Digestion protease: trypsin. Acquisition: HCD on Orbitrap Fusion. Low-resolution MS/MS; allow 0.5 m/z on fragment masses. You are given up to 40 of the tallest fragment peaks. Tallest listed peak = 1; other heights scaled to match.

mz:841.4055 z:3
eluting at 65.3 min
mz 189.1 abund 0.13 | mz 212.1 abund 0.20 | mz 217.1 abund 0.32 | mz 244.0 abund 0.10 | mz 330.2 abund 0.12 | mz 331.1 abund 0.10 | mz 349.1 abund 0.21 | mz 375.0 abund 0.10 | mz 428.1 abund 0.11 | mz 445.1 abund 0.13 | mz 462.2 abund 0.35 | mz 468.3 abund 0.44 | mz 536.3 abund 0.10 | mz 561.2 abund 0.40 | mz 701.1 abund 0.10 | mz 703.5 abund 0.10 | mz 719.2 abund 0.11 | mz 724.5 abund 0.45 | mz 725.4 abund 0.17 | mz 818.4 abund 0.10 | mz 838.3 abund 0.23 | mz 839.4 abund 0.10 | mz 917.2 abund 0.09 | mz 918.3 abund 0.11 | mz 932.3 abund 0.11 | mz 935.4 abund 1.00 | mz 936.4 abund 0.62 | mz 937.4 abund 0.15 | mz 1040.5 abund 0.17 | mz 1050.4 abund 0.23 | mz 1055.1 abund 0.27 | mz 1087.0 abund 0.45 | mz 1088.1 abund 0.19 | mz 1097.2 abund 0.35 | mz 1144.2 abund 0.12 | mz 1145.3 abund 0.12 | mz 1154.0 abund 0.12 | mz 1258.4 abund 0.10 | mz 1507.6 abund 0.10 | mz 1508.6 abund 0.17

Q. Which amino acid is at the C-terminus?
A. Arginine, symbol R.

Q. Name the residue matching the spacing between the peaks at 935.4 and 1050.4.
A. The match is aspartate (D): gap 115.0, residue mass 115.0.

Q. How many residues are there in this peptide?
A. Residues: 23.

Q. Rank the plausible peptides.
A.
1. TDLNSENLKGGDDLDPNYVLSSR, probability 0.99

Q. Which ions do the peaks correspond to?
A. 217.1 -> b(2) | 244.0 -> y(2)-H2O | 330.2 -> b(3) | 349.1 -> y(3) | 445.1 -> y(4)-NH3 | 462.2 -> y(4) | 468.3 -> y(8)++ | 561.2 -> y(5) | 724.5 -> y(6) | 725.4 -> y(6) iso1 | 818.4 -> y(15)++ | 838.3 -> y(7) | 839.4 -> y(7) iso1 | 918.3 -> y(8)-NH3 | 932.3 -> y(17)++ | 935.4 -> y(8) | 936.4 -> y(8) iso1 | 1040.5 -> y(19)++ | 1050.4 -> y(9) | 1097.2 -> y(20)++ | 1154.0 -> y(21)++ | 1507.6 -> y(14)

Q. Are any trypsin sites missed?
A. 1 missed, following K9.

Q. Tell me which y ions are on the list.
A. y3, y4, y5, y6, y7, y8, y9, y14, y15, y17, y19, y20 and y21.